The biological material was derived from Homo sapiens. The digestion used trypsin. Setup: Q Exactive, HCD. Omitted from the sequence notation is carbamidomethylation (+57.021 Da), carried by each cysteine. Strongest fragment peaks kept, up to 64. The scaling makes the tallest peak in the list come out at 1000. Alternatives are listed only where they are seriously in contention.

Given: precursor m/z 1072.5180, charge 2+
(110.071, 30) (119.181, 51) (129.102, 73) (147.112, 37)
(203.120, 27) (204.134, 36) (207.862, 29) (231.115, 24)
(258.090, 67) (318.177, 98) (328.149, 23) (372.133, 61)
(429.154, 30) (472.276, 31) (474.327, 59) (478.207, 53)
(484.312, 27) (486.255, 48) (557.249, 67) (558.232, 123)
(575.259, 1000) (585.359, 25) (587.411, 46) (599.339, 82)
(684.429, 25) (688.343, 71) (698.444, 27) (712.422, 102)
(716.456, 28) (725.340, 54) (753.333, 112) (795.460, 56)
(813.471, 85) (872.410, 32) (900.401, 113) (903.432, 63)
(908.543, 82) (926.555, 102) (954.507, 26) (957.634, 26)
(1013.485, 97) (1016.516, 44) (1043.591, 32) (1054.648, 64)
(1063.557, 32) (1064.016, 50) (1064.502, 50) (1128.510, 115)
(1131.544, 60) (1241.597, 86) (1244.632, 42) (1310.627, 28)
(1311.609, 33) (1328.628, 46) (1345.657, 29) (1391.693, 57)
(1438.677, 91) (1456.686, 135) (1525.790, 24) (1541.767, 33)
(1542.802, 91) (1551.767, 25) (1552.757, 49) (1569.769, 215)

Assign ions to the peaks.
147.112 (y1), 204.134 (y2), 318.177 (y3), 478.207 (y4), 575.259 (y5), 688.343 (y6), 903.432 (y8), 1016.516 (y9), 1131.544 (y10), 1244.632 (y11), 1391.693 (y12), 231.115 (b2), 753.333 (b7), 900.401 (b8), 1013.485 (b9), 1128.510 (b10), 1241.597 (b11), 1328.628 (b12), 1456.686 (b13), 1569.769 (b14), 129.102 (y1-H2O), 558.232 (y5-NH3), 1310.627 (b12-H2O), 1311.609 (b12-NH3), 1438.677 (b13-H2O), 1551.767 (b14-H2O), 203.120 (a2), 725.340 (a7), 872.410 (a8), 1541.767 (a14), 258.090 (int. PC), 372.133 (int. PCN), 429.154 (int. PCNG), 110.071 (imm(H))

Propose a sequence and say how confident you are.
VMAEANHFIDLSQIPCNGK
ID confidence: 0.99

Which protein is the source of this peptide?
UDP-N-acetylglucosamine--peptide N-acetylglucosaminyltransferase 110 kDa subunit (OGT, O15294), residues 605 to 623.

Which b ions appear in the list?
b2, b7, b8, b9, b10, b11, b12, b13 and b14.

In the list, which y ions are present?
y1, y2, y3, y4, y5, y6, y8, y9, y10, y11 and y12.